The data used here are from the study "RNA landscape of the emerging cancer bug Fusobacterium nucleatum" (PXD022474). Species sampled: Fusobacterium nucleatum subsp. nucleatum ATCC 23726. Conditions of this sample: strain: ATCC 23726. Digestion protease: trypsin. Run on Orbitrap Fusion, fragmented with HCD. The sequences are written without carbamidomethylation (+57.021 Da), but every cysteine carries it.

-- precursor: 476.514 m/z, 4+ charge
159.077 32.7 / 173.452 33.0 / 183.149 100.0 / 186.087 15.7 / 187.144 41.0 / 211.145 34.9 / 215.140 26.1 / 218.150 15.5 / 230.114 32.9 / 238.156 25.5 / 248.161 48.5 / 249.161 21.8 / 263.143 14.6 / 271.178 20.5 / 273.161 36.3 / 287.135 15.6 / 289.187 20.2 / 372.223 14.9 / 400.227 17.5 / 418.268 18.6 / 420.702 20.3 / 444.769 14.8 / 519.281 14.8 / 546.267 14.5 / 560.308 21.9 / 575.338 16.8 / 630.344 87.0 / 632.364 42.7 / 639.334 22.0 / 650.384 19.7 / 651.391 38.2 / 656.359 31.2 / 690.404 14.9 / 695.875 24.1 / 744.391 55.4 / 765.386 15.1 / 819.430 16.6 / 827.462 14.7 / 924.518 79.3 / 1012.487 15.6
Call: ITGAGLIESHPHDITITK
Est. probability: 0.90
Next best: none close
Elemental formula: C84H139N23O27 | Monoisotopic mass: 1902.0211 Da | Share of listed intensity explained: 30% | Cleavages seen: 7 of 17 | Stretches of unproven order: I1-T2, G3-L6, E8-H10, D13-I16, T17-K18
Peaks accounted for: 186.09 is internal GAG, 187.14 is a2+, 215.14 is b2+, 230.11 is internal TGA, 248.16 is y2+, 287.14 is internal TGAG, 639.33 is y11++, 690.40 is y6+, 695.88 is y12++, 819.43 is b16-H2O++, 827.46 is y7+, 924.52 is y8+